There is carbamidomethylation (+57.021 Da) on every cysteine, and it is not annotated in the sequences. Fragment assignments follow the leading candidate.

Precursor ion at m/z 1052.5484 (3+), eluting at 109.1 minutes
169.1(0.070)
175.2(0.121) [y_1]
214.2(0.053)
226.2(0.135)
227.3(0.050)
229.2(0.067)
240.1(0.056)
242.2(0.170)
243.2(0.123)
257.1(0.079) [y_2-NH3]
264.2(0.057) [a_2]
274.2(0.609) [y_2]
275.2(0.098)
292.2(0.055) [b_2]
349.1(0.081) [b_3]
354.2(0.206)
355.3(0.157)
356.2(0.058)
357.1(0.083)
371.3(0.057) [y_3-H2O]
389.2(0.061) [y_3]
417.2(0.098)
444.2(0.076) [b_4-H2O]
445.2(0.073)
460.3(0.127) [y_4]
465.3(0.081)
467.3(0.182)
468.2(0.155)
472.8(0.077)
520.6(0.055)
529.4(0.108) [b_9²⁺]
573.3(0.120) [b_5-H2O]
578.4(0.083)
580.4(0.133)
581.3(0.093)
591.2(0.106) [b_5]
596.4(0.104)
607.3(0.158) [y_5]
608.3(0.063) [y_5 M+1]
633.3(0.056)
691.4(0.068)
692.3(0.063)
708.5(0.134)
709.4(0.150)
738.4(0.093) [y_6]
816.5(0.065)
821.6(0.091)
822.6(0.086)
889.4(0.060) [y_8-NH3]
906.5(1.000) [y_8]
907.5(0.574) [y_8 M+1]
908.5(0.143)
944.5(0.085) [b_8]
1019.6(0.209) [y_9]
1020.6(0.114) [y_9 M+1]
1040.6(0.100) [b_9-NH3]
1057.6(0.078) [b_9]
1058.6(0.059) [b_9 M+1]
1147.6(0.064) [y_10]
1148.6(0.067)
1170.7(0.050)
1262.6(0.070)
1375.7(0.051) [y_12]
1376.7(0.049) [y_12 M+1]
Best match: QYGLEPQQLIQILQQNNQLPAMFADVR
Assignment confidence: very high
Matched intensity: 56%
Bond coverage: 15 of 26
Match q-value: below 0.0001
From protein: Trigger factor (tig, A0R199)
Residues: 383-409
Stretches of unproven order: Q1-Y2, L4-E5, P6-Q8, I10-Q15, P20-A21

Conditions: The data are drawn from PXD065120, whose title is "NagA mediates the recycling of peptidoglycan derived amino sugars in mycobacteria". Organism(s): Mycolicibacterium smegmatis. Proteolysis: trypsin. Acquired on Orbitrap Fusion. MS2 resolution: low (0.5 m/z tolerance).